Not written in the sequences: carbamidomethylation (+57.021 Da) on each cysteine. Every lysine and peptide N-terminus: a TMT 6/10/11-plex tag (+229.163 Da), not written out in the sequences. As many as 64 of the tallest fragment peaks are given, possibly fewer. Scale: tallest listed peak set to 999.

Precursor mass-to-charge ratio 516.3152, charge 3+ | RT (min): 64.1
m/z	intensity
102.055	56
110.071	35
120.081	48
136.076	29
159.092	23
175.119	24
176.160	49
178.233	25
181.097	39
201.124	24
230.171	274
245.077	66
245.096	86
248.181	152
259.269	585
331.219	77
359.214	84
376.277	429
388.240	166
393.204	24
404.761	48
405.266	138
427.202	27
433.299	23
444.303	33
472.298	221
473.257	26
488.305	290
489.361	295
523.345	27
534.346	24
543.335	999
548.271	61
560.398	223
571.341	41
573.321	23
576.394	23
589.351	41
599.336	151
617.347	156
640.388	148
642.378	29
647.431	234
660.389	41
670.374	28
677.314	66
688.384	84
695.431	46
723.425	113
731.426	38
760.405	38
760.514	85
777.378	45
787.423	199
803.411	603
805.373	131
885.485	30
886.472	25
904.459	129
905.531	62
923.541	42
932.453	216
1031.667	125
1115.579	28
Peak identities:
376.28: y1
489.36: y2
560.40: y3
647.43: y4
760.51: y5
359.21: b1
472.30: b2
543.34: b3
640.39: b4
787.42: b5
723.43: b5-CH4SO
923.54: b7-CH4SO
331.22: a1
444.30: a2
102.06: imm. E
230.17: cleaved tag
Match: ELAPM[+15.9949]LSAIK - 0.99
Modified residues: oxidation on M5; Theoretical neutral mass: 1545.9206 Da; Mass error: +2.0 ppm; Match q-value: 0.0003; Protein match: Uncharacterized protein YjzB (yjzB, O34891); Protein positions: 66-75; Organism: Bacillus subtilis

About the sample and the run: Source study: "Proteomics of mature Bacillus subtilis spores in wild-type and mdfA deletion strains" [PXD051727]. The sample originates from Bacillus subtilis PY79. Experimental condition: strain: PY79; material: mature spores; extract: high pH reversed-phase peptide fraction; fraction: 5. Cleaved with trypsin. The measurements were made on Orbitrap Fusion.